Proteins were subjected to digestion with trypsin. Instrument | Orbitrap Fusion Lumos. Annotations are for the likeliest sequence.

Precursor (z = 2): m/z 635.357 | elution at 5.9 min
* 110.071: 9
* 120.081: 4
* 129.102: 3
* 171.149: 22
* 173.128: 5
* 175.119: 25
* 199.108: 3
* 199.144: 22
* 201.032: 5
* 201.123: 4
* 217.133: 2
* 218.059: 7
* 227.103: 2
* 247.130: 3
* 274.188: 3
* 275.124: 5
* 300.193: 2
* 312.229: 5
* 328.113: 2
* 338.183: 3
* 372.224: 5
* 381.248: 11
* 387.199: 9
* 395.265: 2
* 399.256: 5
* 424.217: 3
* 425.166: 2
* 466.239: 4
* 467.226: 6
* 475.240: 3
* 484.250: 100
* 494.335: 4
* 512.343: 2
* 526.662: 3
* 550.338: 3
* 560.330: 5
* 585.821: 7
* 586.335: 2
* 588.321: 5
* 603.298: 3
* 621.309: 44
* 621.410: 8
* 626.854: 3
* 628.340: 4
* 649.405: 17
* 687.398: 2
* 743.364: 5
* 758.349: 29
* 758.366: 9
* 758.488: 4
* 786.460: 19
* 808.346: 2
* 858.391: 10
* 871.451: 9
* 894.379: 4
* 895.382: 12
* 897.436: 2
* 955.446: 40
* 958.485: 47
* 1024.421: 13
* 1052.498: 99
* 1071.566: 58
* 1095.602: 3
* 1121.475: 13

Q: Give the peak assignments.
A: 175.12 y(1) +R, 387.20 y(3) +PD, 484.25 y(4) +P, 621.31 y(5) +H, 758.37 y(6) +H, 871.45 y(7) +L, 958.49 y(8) +S, 1071.57 y(9) +L, 585.82 y(10)²⁺ +V, 199.14 b(2) +VV, 312.23 b(3) +L, 399.26 b(4) +S, 512.34 b(5) +L, 649.41 b(6) +H, 786.46 b(7) +H, 1095.60 b(10) +PPD, 466.24 y(4)-H2O, 467.23 y(4)-NH3, 603.30 y(5)-H2O, 381.25 b(4)-H2O, 494.34 b(5)-H2O, 171.15 a(2), 621.41 a(6), 173.13 internal LS-CO, 201.12 internal LS, 247.13 internal HH-CO, 275.12 internal HH, 300.19 internal VLS, 338.18 internal SLH, 475.24 internal SLHH, 110.07 imm. H

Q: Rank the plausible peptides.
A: VVLSLHHPPDR
Assignment confidence: 0.99
Could also be: none

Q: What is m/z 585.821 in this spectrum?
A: You are looking at y(10)²⁺ at m/z 585.821, which corresponds to the last 10 residues (VLSLHHPPDR), charge 2+.

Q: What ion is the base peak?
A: Assignment for m/z 484.250: y(4), i.e. the last 4 residues (PPDR), charge 1+.